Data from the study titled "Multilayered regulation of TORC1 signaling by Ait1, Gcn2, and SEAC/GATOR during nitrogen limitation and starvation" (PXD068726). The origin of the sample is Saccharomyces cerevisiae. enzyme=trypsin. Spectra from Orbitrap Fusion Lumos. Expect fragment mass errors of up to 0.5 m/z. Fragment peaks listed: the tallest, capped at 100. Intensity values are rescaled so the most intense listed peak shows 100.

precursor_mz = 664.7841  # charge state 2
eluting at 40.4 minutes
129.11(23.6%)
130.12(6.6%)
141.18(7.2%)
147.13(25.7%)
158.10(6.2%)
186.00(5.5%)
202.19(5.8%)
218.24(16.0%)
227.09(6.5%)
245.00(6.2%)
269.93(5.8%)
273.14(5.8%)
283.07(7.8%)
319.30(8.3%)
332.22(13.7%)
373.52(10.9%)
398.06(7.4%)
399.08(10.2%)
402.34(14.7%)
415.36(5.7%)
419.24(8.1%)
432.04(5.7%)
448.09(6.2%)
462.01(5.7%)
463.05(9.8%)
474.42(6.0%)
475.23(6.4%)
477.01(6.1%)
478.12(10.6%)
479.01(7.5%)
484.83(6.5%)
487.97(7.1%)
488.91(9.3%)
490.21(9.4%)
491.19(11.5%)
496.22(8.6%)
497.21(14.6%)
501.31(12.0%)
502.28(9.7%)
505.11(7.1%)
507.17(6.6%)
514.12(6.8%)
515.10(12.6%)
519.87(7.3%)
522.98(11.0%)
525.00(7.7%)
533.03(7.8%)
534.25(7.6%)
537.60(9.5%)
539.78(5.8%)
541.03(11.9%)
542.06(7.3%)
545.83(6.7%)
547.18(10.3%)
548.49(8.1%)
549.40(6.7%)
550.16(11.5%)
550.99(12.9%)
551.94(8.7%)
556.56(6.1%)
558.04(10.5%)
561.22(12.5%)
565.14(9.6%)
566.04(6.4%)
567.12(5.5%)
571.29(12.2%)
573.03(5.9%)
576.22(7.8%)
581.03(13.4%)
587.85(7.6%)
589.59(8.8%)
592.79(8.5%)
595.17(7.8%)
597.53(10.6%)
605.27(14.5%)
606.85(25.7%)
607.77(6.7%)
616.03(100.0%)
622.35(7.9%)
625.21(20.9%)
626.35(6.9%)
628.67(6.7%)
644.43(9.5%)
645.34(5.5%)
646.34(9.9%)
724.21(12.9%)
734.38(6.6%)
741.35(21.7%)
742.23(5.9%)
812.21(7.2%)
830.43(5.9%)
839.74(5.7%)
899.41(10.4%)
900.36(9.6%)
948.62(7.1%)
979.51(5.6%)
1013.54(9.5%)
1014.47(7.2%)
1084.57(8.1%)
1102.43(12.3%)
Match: RGS(ph)DVEDASNAK (confidence 99%)
Modifications: phosphorylation on S3; Matched intensity: 35%; Cleavages seen: 8 of 11; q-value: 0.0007; Species: Saccharomyces cerevisiae; Order taken from the database: R1-D4
Peak assignments: 129.11 (a1 or y1-H2O) | 147.13 (y1) | 218.24 (y2) | 283.07 (b3-H3PO4) | 332.22 (y3) | 398.06 (b4-H3PO4) | 419.24 (y4) | 478.12 (b4-H2O) | 490.21 (y5) | 496.22 (b4) | 497.21 (b5-H3PO4) | 595.17 (b5) | 605.27 (y6) | 616.03 (prec-H3PO4++) | 626.35 (b6-H3PO4) | 724.21 (b6) | 734.38 (y7) | 741.35 (b7-H3PO4) | 742.23 (b7-H3PO4 iso1) | 899.41 (b9-H3PO4) | 1013.54 (b10-H3PO4) | 1014.47 (b10-H3PO4 iso1) | 1084.57 (b11-H3PO4)